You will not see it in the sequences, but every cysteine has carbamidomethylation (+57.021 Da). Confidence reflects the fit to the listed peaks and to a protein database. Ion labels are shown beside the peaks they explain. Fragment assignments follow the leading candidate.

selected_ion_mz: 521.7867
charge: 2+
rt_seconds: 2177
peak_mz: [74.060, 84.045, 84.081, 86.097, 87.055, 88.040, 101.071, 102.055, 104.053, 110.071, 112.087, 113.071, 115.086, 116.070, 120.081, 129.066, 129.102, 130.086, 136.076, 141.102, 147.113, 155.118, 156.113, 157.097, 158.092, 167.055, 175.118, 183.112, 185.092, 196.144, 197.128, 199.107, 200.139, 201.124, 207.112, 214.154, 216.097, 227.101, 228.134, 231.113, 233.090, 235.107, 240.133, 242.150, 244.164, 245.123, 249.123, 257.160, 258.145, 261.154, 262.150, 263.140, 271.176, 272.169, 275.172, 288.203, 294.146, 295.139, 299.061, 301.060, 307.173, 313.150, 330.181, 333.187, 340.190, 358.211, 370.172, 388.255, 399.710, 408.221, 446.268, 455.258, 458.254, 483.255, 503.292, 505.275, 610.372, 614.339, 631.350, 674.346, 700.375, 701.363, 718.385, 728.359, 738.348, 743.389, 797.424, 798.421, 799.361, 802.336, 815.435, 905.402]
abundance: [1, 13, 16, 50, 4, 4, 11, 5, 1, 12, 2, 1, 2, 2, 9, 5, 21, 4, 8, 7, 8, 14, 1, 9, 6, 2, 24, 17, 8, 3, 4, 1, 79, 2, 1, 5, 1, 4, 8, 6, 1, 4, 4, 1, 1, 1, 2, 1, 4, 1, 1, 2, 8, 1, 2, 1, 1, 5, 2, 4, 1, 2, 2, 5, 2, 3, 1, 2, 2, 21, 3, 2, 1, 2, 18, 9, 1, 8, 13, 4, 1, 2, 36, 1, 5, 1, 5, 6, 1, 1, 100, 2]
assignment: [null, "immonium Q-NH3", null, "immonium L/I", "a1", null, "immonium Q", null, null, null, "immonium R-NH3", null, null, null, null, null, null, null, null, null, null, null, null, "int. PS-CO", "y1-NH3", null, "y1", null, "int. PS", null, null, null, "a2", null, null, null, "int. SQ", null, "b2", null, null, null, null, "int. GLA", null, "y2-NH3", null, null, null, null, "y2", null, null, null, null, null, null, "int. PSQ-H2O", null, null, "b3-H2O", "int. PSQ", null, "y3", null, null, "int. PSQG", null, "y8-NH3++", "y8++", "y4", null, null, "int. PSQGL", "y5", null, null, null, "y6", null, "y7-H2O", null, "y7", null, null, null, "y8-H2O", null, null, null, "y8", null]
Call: NIPSQGLASR
Est. probability: 0.99
Molecular formula: C43H75N15O15
Error: +2.1 ppm
Matched intensity: 63%
Backbone bonds with an ion: 8 of 9
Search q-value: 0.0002
Protein match: Uncharacterized protein (MEDL_8996, A0A8S3QHA3)
Position in protein: 143-152

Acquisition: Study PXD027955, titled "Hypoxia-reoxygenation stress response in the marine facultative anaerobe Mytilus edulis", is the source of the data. The analysed material came from Mytilus edulis. Conditions of this sample: material: digestive gland mitochondria; extract: phosphoprotein enrichment; treatment: normoxic control. Proteins were digested with trypsin. The measurements were made on Q Exactive.